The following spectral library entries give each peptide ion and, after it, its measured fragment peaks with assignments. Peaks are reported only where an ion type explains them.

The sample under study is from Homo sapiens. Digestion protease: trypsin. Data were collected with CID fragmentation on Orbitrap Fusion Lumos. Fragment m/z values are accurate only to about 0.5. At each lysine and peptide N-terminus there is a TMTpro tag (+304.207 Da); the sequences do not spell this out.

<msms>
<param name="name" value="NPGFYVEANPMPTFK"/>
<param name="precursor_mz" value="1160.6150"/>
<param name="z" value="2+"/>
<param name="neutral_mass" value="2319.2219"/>
<mz>419.29 451.38 598.44 720.50 796.57 797.58 883.59 884.58 982.60 1024.61 1111.51 1112.64 1120.61 1121.72 1138.73 1182.63 1209.73 1296.65 1338.76 1437.82 1524.72</mz>
<intensity>340 226 125 178 999 523 242 143 285 789 542 342 128 129 388 233 170 718 209 138 305</intensity>
<ion>"b1+" "y1+" "y2+" "b4+" "y4+" "y4+ 13C" "b5+" "b5+ 13C" "b6+" "y6+" "b7+" "b7+ 13C" "y7-H2O+" "y7-NH3+" "y7+" "b8+" "y8+" "b9+" "y9+" "y10+" "b11+"</ion>
</msms>
P(correct): 99%

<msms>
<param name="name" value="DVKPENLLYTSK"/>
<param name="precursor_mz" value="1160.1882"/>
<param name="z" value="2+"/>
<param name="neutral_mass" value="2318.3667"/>
<mz>451.37 538.47 639.40 802.50 915.60 923.71 950.92 951.65 952.67 1124.64 1125.61 1142.74 1143.60 1368.78 1517.83 1783.04</mz>
<intensity>129 102 145 173 143 135 266 521 250 219 141 999 528 251 134 106</intensity>
<ion>"y1+" "y2+" "y3+" "y4+" "y5+" "a3+" "y11++" "b3+" "b3+ 13C" "y7-H2O+" "y7-H2O+ 13C" "y7+" "y7+ 13C" "y9+" "b8+" "y10-H2O+"</ion>
</msms>
P(correct): 99%

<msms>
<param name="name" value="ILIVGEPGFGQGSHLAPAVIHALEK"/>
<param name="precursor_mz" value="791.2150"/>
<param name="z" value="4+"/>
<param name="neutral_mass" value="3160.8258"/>
<mz>451.43 531.52 580.46 644.65 693.58 694.56 764.52 765.40 771.51 840.03 845.96 874.13 901.55 929.74 941.22 1074.82 1131.34</mz>
<intensity>932 245 411 336 572 202 554 253 291 208 547 222 227 622 454 361 999</intensity>
<ion>"y1+" "b2+" "y2+" "b3+" "y3+" "y3+ 13C" "y4+" "y4+ 13C" "b13-H2O++" "b14-H2O++" "y13++" "y14++" "y5+" "b6+" "b16++" "b19++" "b20++"</ion>
</msms>
P(correct): 99%